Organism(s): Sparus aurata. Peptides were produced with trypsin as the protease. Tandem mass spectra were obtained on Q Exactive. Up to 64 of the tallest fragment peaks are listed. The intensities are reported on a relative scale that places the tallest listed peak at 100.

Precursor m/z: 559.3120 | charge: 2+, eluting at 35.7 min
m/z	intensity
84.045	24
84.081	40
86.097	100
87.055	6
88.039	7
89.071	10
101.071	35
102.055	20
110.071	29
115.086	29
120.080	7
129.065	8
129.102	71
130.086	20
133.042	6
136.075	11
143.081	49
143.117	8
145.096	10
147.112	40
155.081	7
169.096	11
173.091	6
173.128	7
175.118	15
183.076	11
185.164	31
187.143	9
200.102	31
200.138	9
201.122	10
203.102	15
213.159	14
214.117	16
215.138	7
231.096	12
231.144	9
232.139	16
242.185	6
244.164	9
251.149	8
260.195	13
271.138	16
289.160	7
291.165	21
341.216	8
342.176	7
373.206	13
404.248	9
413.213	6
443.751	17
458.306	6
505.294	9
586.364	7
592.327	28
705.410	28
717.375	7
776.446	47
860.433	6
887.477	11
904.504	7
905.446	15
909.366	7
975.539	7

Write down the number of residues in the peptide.
Residue count: 12.

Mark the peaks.
147.11: y(1) +K
291.17: y(3) +GS
404.25: y(4) +I
505.29: y(5) +T
592.33: y(6) +S
705.41: y(7) +L
776.45: y(8) +A
904.50: y(9) +Q
975.54: y(10) +A
143.08: b(2) +AA
214.12: b(3) +A
342.18: b(4) +Q
413.21: b(5) +A
129.10: y(1)-H2O
130.09: y(1)-NH3
887.48: y(9)-NH3
443.75: y(9)-H2O^2+
115.09: a(2)
173.13: internal LS-CO
187.14: internal TI-CO
200.10: internal AQ
201.12: internal LS
215.14: internal TI
271.14: internal AAQ
373.21: internal ALST
84.05: immonium Q-NH3
84.08: immonium K-NH3
86.10: immonium L/I
101.07: immonium Q

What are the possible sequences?
AAAQALSTIGSK
Probability: 99%

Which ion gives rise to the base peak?
The m/z 86.097 peak is immonium L/I, meaning the immonium ion of leucine or isoleucine.